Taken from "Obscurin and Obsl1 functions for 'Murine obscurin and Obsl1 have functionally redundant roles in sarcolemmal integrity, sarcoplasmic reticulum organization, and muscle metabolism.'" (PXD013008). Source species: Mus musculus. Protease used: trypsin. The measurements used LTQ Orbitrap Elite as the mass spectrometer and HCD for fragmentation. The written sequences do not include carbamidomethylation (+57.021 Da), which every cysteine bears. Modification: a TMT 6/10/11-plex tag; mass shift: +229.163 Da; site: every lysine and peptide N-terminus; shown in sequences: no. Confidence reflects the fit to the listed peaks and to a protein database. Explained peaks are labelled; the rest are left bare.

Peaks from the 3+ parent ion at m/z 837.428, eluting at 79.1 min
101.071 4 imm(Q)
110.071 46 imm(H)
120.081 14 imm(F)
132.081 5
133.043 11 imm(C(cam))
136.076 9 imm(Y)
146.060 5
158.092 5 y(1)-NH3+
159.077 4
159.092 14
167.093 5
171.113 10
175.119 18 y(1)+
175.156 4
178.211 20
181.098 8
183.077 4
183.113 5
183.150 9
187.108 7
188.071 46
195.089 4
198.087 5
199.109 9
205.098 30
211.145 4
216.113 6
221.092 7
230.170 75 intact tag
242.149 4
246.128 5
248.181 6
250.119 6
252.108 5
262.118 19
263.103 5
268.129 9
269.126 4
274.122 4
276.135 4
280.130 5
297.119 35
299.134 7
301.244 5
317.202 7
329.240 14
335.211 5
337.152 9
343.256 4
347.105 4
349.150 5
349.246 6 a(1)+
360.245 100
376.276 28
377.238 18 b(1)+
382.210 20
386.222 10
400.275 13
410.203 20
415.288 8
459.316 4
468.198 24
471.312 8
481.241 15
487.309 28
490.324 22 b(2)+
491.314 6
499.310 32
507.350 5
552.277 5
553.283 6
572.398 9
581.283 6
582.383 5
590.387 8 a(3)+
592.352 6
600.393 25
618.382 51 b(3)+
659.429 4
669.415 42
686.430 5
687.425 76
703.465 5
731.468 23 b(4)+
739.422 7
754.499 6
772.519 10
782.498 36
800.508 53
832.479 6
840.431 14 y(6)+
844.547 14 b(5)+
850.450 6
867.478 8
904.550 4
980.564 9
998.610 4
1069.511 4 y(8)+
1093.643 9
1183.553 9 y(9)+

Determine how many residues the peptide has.
It has 18 residues.

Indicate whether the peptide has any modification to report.
Negative.

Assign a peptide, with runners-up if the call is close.
* FLQLLCEGHNNDFQNYLR (90%)